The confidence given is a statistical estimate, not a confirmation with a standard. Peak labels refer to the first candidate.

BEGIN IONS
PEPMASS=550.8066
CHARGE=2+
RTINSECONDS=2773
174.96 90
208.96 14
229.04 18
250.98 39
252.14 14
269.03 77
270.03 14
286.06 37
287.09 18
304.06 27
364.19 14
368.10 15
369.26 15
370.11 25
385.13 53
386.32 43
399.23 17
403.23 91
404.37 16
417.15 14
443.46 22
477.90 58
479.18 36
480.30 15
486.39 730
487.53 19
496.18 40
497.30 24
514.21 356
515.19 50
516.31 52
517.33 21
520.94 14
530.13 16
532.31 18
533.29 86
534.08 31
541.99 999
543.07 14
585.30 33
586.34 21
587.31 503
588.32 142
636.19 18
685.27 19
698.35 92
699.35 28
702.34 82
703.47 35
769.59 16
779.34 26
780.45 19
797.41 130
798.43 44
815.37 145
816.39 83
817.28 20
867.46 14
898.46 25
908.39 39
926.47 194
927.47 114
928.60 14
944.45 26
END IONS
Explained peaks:
- precursor-H2O²⁺, 541.99
- y8²⁺, 486.39
- y5, 587.31
- b4, 514.21
- b8, 926.47
- y7, 815.37
- y5+i, 588.32
- b7, 797.41
- b8+i, 927.47
- b6, 698.35
- y3, 403.23
- y1, 174.96
- y7+i, 816.39
- y6, 702.34
- b2-NH3, 269.03
- y3-H2O, 385.13
- y4, 516.31
- b4+i, 515.19
- b4-H2O, 496.18
- b8-H2O, 908.39
- y6+i, 703.47
- b5, 585.30
- b6+i, 699.35
- y2, 304.06
- b7-H2O, 779.34
- a8, 898.46
- y4+i, 517.33
- y3+i, 404.37
Rank 1: ERLDAIVER - high
Mass error: +0.1 ppm | Matched intensity: 83% | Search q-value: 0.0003 | Source protein: Malate dehydrogenase (mdh, A0A7V9Z487) | Observed mass: 1099.599 Da | Order taken from the database: none

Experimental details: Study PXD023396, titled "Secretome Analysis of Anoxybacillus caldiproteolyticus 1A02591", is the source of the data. The sample comes from Thermaerobacillus caldiproteolyticus. Sample conditions: strain: 1A02591; material: culture supernatant (secretome); medium: casein medium (0.3% casein, 0.2% yeast extract, artificial seawater, pH 7.5); time: 12 h growth at 55°C; extract: TCA/acetone precipitated proteins, trypsin digest; genome: JAEILW000000000. Peptides were produced with trypsin as the protease. MS2 spectra: CID, acquired on LTQ Orbitrap Elite. Fragments were measured at unit resolution, so match them within 0.5 m/z.